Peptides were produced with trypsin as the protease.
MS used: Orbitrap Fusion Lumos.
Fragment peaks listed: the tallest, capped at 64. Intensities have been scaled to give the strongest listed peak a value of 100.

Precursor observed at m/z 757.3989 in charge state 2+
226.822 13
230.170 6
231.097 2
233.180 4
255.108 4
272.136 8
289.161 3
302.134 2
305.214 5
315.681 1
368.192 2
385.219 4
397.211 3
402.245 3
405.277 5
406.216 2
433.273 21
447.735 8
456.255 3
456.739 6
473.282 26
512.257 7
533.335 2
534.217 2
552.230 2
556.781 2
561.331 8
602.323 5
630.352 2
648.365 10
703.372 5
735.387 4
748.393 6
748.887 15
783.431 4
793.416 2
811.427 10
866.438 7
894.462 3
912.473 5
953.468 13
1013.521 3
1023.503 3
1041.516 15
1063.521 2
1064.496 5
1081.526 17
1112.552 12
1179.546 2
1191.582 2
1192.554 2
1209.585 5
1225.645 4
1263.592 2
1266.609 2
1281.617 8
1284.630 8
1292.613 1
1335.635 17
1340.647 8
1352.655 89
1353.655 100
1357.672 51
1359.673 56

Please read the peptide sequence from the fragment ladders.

The precursor at m/z 757.3989 with charge 2+ has a neutral mass of 1512.783 Da.

For the y series, read from the C-terminus and start from water plus a proton (19.018):
y2 289.161: +270.143 = possibly N + R (order not shown)
y3 402.245: +113.084 = L/I
y4 473.282: +71.037 = A
y5 602.323: +129.041 = E
y6 703.372: +101.049 = T
y7 866.438: +163.066 = Y
y8 953.468: +87.030 = S
y9 1081.526: +128.058 = Q
Spacing between the final y ion and MH+: 432.26 = Q with the terminal +304.21

Take a proton (1.007) as the start and read the b series from the N-terminus:
b1 433.273: +432.266 = Q with the terminal +304.21
b2 561.331: +128.058 = Q
b3 648.365: +87.034 = S
b4 811.427: +163.062 = Y
b5 912.473: +101.046 = T
b6 1041.516: +129.043 = E
b7 1112.552: +71.036 = A
b8 1225.645: +113.093 = L/I
Subtracting water and the last b ion from MH+: 270.13 = possibly N + R (order not shown)

Combined: [+304.2071]-QQSYTEAL<270.143>. These steps give only the mass of each gap. Mass does not tell L from I, so L stands for either.

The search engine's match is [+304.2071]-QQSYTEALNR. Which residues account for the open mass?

The gap of 270.143 is NR, calculated 270.144.
The peptide's calculated mass is 1512.786 Da.

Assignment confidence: 99%
Ions assigned:
473.282	y(4)
433.273	b(1)
1081.526	y(9)
1041.516	b(6)
748.887	p-NH3^2+
953.468	y(8)
1112.552	b(7)
648.365	b(3)
811.427	b(4)
561.331	b(2)
272.136	y(2)-NH3
866.438	y(7)
748.393	p-H2O^2+
912.473	b(5)
602.323	y(5)
703.372	y(6)
405.277	a(1)
1064.496	y(9)-NH3
305.214	whole tag
385.219	y(3)-NH3
1225.645	b(8)
783.431	a(4)
289.161	y(2)
402.245	y(3)
456.255	y(4)-NH3
894.462	b(5)-H2O
1013.521	a(6)
1023.503	b(6)-H2O
533.335	a(2)
630.352	b(3)-H2O
1063.521	y(9)-H2O
302.134	int TEA
793.416	b(4)-H2O